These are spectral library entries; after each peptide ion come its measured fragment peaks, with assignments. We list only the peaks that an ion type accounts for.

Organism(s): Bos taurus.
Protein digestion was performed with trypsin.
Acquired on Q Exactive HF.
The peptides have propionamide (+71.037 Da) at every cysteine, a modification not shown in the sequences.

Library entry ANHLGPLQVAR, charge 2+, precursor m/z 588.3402
<peaks>
(84.045 28) [immonium Q-NH3]
(86.097 230) [immonium L/I]
(110.071 354) [immonium H]
(158.093 21) [a2]
(175.119 172) [y1]
(223.156 79) [int HL-CO]
(246.155 39) [y2]
(251.150 162) [int HL]
(252.107 37) [int NH]
(295.150 31) [a3]
(305.134 186) [b3-H2O]
(306.118 187) [b3-NH3]
(308.172 34) [int HLG]
(323.146 587) [b3]
(408.236 84) [a4]
(419.203 73) [b4-NH3]
(436.230 136) [b4]
(476.227 34) [b5-NH3]
(493.251 62) [b5]
(495.794 302) [y9(2+)]
(552.818 34) [y10(2+)]
(579.326 48) [prec-H2O(2+)]
(579.822 154) [prec-NH3(2+)]
(683.419 247) [y6]
(723.411 44) [y7-NH3]
(740.440 1000) [y7]
(853.524 428) [y8]
</peaks>
Est. probability: 90%

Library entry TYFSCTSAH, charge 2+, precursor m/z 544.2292
<peaks>
(110.072 283) [immonium H]
(120.081 252) [immonium F]
(136.076 209) [immonium Y]
(156.077 188) [y1]
(237.123 1000) [a2]
(265.118 246) [b2]
(314.146 70) [y3]
(415.188 103) [y4]
(589.238 78) [y5]
(676.269 133) [y6]
(805.319 57) [y7-H2O]
(823.333 209) [y7]
</peaks>
Est. probability: 99%